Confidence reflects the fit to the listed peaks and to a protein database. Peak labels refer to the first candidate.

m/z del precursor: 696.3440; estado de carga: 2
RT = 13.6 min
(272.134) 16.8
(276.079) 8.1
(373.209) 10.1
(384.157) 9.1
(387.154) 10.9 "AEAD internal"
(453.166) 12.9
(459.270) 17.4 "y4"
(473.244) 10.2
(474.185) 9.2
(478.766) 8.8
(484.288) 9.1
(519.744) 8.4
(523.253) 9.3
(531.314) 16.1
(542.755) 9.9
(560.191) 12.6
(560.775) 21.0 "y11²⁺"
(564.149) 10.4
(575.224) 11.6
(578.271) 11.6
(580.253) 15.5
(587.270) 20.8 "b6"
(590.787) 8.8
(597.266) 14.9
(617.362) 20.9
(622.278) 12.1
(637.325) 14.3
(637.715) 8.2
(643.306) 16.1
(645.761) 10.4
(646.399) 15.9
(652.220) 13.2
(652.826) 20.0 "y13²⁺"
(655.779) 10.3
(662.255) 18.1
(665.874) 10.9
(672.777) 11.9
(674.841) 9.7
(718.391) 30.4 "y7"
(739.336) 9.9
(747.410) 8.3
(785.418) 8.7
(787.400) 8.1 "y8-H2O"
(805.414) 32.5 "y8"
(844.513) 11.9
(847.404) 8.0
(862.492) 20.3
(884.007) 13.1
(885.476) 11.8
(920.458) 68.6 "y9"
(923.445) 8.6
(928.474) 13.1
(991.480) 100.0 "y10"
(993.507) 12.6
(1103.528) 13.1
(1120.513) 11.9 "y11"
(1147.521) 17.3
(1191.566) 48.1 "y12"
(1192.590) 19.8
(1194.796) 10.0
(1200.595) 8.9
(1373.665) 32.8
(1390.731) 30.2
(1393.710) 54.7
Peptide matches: {"SLAEADSTSANGLR": 0.99}
Formula: C55H94N18O24
Precursor error: +3.3 ppm
Share of listed intensity explained: 35%
Cleavages seen: 8 of 13
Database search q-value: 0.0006
Neutral mass: 1390.673 Da
Order taken from the database: T8-A10, N11-R14

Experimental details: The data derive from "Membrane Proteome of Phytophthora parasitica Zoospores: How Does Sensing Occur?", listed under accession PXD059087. The analysed material came from Phytophthora nicotianae. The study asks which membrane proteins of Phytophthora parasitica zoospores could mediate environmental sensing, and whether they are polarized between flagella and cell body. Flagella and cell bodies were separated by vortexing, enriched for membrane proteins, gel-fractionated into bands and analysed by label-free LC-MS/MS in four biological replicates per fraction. Experimental condition: material: zoospore flagella membrane fraction; time: zoospore stage; medium: V8 liquid medium, then 2% water agar for 7 days, zoospores released in water; extract: membrane-enriched (Mem-PER), SDS-PAGE gel band in-gel tryptic digest. The proteins underwent trypsin digestion. The peptides were measured on timsTOF Pro.